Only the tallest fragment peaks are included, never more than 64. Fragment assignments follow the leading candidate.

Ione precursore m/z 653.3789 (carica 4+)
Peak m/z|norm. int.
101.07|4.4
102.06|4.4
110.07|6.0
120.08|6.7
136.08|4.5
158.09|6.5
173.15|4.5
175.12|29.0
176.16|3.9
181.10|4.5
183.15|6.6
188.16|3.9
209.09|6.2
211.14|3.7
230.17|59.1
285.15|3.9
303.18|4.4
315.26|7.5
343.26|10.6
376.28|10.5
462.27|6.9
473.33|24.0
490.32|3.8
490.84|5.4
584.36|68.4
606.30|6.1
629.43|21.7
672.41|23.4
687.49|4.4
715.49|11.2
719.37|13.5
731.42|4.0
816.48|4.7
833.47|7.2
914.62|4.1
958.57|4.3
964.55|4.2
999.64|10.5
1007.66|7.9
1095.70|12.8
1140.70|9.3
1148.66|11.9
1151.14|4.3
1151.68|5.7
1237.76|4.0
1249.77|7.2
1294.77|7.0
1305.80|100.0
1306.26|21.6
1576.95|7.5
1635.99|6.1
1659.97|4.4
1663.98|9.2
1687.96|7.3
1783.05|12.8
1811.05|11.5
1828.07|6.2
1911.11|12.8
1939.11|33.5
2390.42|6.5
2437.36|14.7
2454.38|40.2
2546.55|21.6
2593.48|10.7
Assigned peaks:
m/z 101.07: Imm-Q
m/z 102.06: Imm-E
m/z 120.08: Imm-F
m/z 158.09: y1-NH3+
m/z 175.12: y1+
m/z 230.17: tag ion
m/z 462.27: y4+
m/z 672.41: y6+
m/z 687.49: a2+
m/z 715.49: b2+
m/z 958.57: b4+
m/z 1576.95: b7+
m/z 1635.99: a8+
m/z 1663.98: b8+
m/z 1783.05: a9+
m/z 1811.05: b9+
m/z 1911.11: a10+
m/z 1939.11: b10+
Peptide: [TMT6plex]-QK[TMT6plex]ENFK[TMT6plex]NSFQPISSLR
Conf.: high, 99%
Not ruled out: none in contention
Mods: a TMT 6/10/11-plex tag on the N-terminus, a TMT 6/10/11-plex tag on K2 and a TMT 6/10/11-plex tag on K6
Monoisotopic mass: 2609.4898 Da
Mass error: -1.3 ppm
Bond coverage: 8 of 15
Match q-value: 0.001
Protein: RNA-binding protein 10 (RBM10, P98175)
Protein positions: 665-680
Order not fixed by the main ion series: Q1-K2, E3-N4, F5-N7, P11-I12, S13-L15

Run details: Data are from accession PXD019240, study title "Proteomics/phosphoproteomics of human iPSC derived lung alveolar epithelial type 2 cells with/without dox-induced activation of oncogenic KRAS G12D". The biological source of the sample is Homo sapiens. Conditions of this sample: strain: iPSC line with NKX2-1 GFP and SFTPC tdTomato reporters; material: iPSC-derived alveolar epithelial type 2 cells; genotype: doxycycline-inducible KRAS G12D in AAVS1; extract: whole proteome; tmt mix: doxycycline vs vehicle. Digested with trypsin. MS used: Q Exactive HF-X. Peaks come from MaxQuant's processed lists, in which most multiply charged fragments are given as 1+.